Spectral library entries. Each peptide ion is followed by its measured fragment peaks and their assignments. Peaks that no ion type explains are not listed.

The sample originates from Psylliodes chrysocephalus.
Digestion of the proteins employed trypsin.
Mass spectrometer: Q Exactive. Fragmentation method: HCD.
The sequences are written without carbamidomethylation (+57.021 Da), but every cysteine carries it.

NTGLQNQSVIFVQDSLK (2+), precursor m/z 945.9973
147.113 : 27 y1
188.103 : 12 a2
216.098 : 100 b2
273.120 : 78 b3
299.171 : 27 GLQ internal
347.228 : 18 y3
358.209 : 20 a4
386.200 : 38 b4
462.258 : 36 y4
514.264 : 22 b5
590.316 : 58 y5
689.384 : 55 y6
739.340 : 31 b7-NH3
836.453 : 98 y7
949.539 : 95 y8
1048.607 : 41 y9
1135.633 : 83 y10
1246.670 : 24 y11-NH3
1263.689 : 35 y11
1377.743 : 99 y12
1488.770 : 24 y13-NH3
1505.817 : 36 y13
Est. probability: 99%

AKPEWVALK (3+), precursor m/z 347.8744
84.081 : 33 imm. K-NH3
86.097 : 53 imm. L/I
129.102 : 100 y1-H2O
130.086 : 37 y1-NH3
147.113 : 83 y1
159.091 : 67 imm. W
200.139 : 11 b2
242.186 : 5 y2-H2O
260.196 : 30 y2
395.171 : 5 PEW-H2O internal
409.209 : 6 b4-NH3
413.181 : 21 PEW internal
421.742 : 6 y7++
430.301 : 26 y4
541.277 : 5 KPEW internal
594.302 : 11 b5-H2O
612.312 : 9 b5
Est. probability: 99%

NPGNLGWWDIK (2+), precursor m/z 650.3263
129.102 : 85 y1-H2O
130.086 : 41 y1-NH3
147.113 : 100 y1
159.091 : 34 imm. W
212.103 : 50 b2
260.197 : 96 y2
269.124 : 66 b3
366.138 : 28 b4-NH3
375.221 : 30 y3
383.164 : 26 b4
479.225 : 44 b5-NH3
561.303 : 38 y4
593.304 : 72 y10++
641.324 : 31 precursor-H2O++
804.408 : 87 y6
1088.565 : 47 y9
Est. probability: 99%

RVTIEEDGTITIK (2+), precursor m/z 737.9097
129.102 : 59 y1-H2O
130.086 : 48 y1-NH3
147.113 : 100 y1
187.144 : 20 TI-CO internal
197.128 : 17 TI-H2O internal
215.139 : 19 TI internal
260.197 : 66 y2
361.245 : 61 y3
442.213 : 11 b8-NH3++
492.249 : 18 b9-H2O++
501.249 : 29 b9++
548.786 : 23 b10-H2O++
599.305 : 36 b11-H2O++
608.315 : 48 b11++
632.399 : 32 y6
728.391 : 15 b6
728.900 : 50 precursor-H2O++
729.402 : 59 precursor-NH3++
843.422 : 60 b7
900.440 : 18 b8
983.479 : 27 b9-H2O
1001.490 : 62 b9
1086.584 : 26 a10
1114.575 : 43 b10
1197.609 : 37 b11-H2O
1215.616 : 57 b11
1300.707 : 20 y12-H2O
1328.702 : 29 b12
Est. probability: 99%